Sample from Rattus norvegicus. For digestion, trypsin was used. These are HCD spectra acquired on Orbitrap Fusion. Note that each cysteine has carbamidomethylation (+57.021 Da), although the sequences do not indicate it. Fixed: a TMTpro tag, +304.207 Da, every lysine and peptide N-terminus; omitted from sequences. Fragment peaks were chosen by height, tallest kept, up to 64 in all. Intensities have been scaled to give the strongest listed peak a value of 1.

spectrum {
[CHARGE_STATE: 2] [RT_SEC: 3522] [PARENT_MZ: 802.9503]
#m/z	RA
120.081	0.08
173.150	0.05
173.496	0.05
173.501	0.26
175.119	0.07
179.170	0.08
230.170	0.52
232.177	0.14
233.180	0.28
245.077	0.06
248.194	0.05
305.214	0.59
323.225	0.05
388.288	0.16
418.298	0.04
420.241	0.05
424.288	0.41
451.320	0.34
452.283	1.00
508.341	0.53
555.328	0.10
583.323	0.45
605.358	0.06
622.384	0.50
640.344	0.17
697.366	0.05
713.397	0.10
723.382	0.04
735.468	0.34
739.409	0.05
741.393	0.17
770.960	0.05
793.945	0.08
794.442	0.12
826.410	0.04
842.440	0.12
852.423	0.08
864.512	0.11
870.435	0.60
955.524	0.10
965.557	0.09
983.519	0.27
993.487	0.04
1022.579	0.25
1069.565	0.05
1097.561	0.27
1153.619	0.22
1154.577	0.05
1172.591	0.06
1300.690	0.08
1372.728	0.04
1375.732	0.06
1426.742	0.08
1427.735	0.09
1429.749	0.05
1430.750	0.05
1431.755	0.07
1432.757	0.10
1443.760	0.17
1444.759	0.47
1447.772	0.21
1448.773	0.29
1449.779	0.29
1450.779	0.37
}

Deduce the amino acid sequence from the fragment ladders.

The neutral mass of the precursor (m/z 802.9503, 2+) is 1603.886 Da.

The y ions, taken from the C-terminus, build up from water plus a proton (19.018):
y1 451.320: +432.302 = K(+304.21)
y2 508.341: +57.021 = G
y3 622.384: +114.043 = N
y4 735.468: +113.084 = L/I
y5 864.512: +129.044 = E
y6 965.557: +101.045 = T
y7 1022.579: +57.022 = G
y8 1153.619: +131.040 = M
MH+ - last y ion: 451.27 = F with the terminal +304.21

Start at 1.007 (a proton) and follow the b series from the N-terminus:
b1 452.283: +451.276 = F with the terminal +304.21
b2 583.323: +131.040 = M
b3 640.344: +57.021 = G
b4 741.393: +101.049 = T
b5 870.435: +129.042 = E
b6 983.519: +113.084 = L/I
b7 1097.561: +114.042 = N
b8 1154.577: +57.016 = G
How far from the last b ion to MH+ minus water? 432.31 = K(+304.21)

The matched peptide reads FMGTELNGK and has a calculated mass of 1603.889 Da. These steps cannot tell L from I.

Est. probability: 0.99
Fragment assignments: 120.08 [Imm-F], 305.21 [whole tag], 424.29 [a1+], 451.32 [y1+], 452.28 [b1+], 508.34 [y2+], 555.33 [a2+], 583.32 [b2+], 605.36 [y3-NH3+], 622.38 [y3+], 640.34 [b3+], 713.40 [a4+], 723.38 [b4-H2O+], 735.47 [y4+], 741.39 [b4+], 793.95 [prec-H2O++], 794.44 [prec-NH3++], 842.44 [a5+], 852.42 [b5-H2O+], 864.51 [y5+], 870.44 [b5+], 955.52 [a6+], 965.56 [y6+], 983.52 [b6+], 1022.58 [y7+], 1069.57 [a7+], 1097.56 [b7+], 1153.62 [y8+], 1154.58 [b8+]